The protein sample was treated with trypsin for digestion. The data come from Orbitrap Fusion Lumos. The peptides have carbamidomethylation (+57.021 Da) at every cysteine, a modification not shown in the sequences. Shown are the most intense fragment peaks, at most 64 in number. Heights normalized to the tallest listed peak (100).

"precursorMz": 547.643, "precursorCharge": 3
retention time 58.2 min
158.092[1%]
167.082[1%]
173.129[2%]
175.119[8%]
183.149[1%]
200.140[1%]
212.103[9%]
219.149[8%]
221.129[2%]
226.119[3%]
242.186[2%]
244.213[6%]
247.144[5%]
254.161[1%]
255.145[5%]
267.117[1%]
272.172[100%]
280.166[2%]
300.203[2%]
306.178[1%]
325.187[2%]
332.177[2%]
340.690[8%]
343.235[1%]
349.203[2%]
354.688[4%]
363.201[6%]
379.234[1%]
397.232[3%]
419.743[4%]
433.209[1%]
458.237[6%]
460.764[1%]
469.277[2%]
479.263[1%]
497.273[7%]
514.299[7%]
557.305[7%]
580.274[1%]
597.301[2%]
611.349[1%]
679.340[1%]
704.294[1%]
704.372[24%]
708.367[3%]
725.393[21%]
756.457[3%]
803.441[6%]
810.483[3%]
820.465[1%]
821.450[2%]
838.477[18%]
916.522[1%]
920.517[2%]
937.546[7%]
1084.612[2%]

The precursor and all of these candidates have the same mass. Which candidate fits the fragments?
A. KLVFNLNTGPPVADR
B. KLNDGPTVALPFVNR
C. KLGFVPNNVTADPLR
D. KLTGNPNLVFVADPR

Which one? D, KLTGNPNLVFVADPR. Matches among the b and y ions: 4 for A, 2 for B, 2 for C and 19 for D.

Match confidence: secure, 99%
Fragment annotation:
  175.119 y1
  272.172 y2
  458.237 y4
  557.305 y5
  704.372 y6
  803.441 y7
  916.522 y8
  242.186 b2
  343.235 b3
  514.299 b5
  611.349 b6
  306.178 b6++
  725.393 b7
  363.201 b7++
  838.477 b8
  419.743 b8++
  937.546 b9
  469.277 b9++
  1084.612 b10
  158.092 y1-NH3
  254.161 y2-H2O
  255.145 y2-NH3
  497.273 b5-NH3
  708.367 b7-NH3
  354.688 b7-NH3++
  820.465 b8-H2O
  821.450 b8-NH3
  920.517 b9-NH3
  460.764 b9-NH3++
  810.483 a8
  212.103 int NP
  219.149 int VF-CO
  247.144 int VF
  325.187 int PNL
  433.209 int FVAD